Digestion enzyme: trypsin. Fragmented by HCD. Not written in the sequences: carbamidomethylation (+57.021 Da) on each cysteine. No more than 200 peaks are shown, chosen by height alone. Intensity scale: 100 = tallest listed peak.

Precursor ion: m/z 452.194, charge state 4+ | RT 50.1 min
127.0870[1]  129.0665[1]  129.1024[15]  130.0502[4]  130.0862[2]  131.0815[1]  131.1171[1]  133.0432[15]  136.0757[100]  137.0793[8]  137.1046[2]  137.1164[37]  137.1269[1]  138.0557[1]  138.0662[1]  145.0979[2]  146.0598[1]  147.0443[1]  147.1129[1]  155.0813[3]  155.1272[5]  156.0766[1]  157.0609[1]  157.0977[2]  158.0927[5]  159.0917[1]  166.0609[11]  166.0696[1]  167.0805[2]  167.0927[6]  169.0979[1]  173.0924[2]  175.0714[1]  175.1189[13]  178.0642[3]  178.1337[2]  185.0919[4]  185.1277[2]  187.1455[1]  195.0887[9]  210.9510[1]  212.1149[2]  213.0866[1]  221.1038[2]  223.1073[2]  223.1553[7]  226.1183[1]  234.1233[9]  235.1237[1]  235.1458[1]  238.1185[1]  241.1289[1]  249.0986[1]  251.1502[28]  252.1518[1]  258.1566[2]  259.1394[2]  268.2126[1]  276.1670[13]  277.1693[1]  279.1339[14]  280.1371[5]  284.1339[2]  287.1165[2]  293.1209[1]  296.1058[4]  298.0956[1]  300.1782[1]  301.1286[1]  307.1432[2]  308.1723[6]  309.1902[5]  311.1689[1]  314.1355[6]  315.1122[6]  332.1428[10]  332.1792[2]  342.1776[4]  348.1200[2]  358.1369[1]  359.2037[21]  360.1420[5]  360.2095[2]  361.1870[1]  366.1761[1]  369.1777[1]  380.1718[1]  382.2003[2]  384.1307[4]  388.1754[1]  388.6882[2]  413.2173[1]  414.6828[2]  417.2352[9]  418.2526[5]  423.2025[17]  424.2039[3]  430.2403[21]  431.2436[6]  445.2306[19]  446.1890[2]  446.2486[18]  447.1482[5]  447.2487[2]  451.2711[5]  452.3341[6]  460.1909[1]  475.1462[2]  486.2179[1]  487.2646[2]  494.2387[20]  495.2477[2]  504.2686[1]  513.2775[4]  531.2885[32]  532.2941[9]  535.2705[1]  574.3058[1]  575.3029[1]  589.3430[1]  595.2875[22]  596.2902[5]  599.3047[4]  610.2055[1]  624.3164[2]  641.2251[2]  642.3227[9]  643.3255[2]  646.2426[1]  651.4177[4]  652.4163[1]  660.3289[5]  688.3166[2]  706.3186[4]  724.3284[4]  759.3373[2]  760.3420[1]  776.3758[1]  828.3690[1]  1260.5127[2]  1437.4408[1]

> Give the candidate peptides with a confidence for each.
LHGHPGCCYETAM(ox)TR [99%]

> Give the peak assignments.
y1 (175.12), y2 (276.17), y3 (423.20), y4 (494.24), y5 (595.29), y6 (724.33), b2 (251.15), b3 (308.17), b4 (445.23), b6 (599.30), b7 (759.34), b7++ (380.17), b8++ (460.19), y1-NH3 (158.09), y2-H2O (258.16), y2-NH3 (259.14), y3-CH4SO (359.20), y4-CH4SO (430.24), y5-CH4SO (531.29), y6-CH4SO (660.33), y6-H2O (706.32), a2 (223.16), a4 (417.24), internal PG-CO (127.09), internal TA-CO (145.10), internal PG (155.08), internal HG-CO (167.09), internal TA (173.09), internal HG (195.09), internal PGC (315.11), internal PGCC (475.15), C(cam) immonium (133.04), Y immonium (136.08), Y immonium iso1 (137.08), b2 iso1 (252.15), y2 iso1 (277.17), y3-CH4SO iso1 (360.21), y3 iso1 (424.20), y4-CH4SO iso1 (431.24), y5-CH4SO iso1 (532.29), y5 iso1 (596.29), b7 iso1 (760.34)

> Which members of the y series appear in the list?
y1, y2, y3, y4, y5 and y6.